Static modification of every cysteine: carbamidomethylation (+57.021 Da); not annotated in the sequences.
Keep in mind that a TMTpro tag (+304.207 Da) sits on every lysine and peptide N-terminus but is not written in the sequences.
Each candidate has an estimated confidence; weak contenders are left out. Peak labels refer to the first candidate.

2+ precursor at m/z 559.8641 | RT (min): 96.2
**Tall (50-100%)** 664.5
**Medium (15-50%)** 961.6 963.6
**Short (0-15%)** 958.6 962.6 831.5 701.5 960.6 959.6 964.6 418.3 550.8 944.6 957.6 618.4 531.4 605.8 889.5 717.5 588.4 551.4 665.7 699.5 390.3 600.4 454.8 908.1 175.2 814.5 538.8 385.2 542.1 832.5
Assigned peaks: y6 at 701.5; b1 +L at 418.3; b2 +L at 531.4; b3 +S at 618.4; b4 +V at 717.5; b5 +N at 831.5; b6 +I at 944.6; b3-18 at 600.4; b4-18 at 699.5; b5-17 at 814.5; a1 at 390.3; prec-18^2 at 550.8; b5 13C at 832.5
Suggested sequence: LLSVNIR, probability 99%
PTMs: only the fixed ones
Elemental formula: C44[13C]7H92N12[15N]2O13
Calculated monoisotopic mass: 1117.7144 Da
Error: -0.7 ppm
Matched intensity: 18%
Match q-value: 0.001
Source protein: Bifunctional glutamate/proline--tRNA ligase (EPRS1, P07814)
Protein positions: 1334-1340
Organism: Homo sapiens
Observed mass: 1117.714 Da

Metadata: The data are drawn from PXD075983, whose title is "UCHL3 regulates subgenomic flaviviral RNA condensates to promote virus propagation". Sample origin: Homo sapiens. Biotin-labelled proteins captured on streptavidin magnetic beads, eluted by boiling, digested, TMT labelled, peptides fractionated; LC-MS/MS on Q Exactive Orbitrap. Recorded for this sample: strain: HEK293; material: streptavidin pulldown of cell lysate; extract: biotinylated proteins (BASU proximity labelling, streptavidin enrichment); mixed conditions: ZIKV sfRNA-BoxB or control RNA motif, Zika virus or mock infection. Protein cleavage by trypsin. Spectra were acquired by CID fragmentation; the instrument was Q Exactive HF. Fragment m/z values are accurate only to about 0.5.